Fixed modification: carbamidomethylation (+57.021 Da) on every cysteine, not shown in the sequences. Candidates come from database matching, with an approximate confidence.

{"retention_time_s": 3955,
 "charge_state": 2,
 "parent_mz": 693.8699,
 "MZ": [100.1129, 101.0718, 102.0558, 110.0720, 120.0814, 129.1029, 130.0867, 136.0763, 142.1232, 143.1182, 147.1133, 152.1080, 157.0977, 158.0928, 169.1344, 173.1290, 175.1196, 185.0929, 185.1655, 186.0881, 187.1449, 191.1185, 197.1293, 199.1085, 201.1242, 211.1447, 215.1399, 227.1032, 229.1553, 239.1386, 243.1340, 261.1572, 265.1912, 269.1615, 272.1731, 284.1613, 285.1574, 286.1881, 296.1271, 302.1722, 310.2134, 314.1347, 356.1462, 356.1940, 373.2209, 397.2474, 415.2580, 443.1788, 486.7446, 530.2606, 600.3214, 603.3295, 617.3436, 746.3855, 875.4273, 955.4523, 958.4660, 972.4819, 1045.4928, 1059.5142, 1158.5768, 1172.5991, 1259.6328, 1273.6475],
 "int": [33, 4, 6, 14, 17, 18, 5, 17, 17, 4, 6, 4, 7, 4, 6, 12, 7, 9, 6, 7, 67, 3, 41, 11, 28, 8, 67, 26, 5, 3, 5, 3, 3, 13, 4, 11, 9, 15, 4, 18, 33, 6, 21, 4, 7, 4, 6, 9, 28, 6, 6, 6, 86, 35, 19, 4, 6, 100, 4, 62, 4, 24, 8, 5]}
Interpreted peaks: y2 286.1881 | y3 373.2209 | y5 617.3436 | y6 746.3855 | y7 875.4273 | y8 972.4819 | y8^2 486.7446 | y9 1059.5142 | y9^2 530.2606 | y10 1172.5991 | y11 1273.6475 | b2 215.1399 | b4 415.2580 | y2-17 269.1615 | y3-17 356.1940 | y5-17 600.3214 | y8-17 955.4523 | b2-18 197.1293 | b3-18 310.2134 | b4-18 397.2474 | a2 187.1449 | int(SP-28) 157.0977 | int(IS-28) 173.1290 | int(SP) 185.0929 | int(PE-28) 199.1085 | int(IS) 201.1242 | int(PE) 227.1032 | int(TIS-18) 284.1613 | int(SPE-18) 296.1271 | int(TIS) 302.1722 | int(SPE) 314.1347 | int(PEE) 356.1462 | int(SPEE) 443.1788 | imm(E) 102.0558 | imm(F) 120.0814
Putative peptide: ITISPEEPFSPR[+14.0157] (prob. 0.40)
Measured neutral mass: 1385.725 Da

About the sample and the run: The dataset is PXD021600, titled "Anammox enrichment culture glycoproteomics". Species in the dataset: Candidatus Kuenenia stuttgartensis and Candidatus Brocadia sapporoensis. Digest: trypsin. How were the spectra acquired? On Q Exactive, using HCD.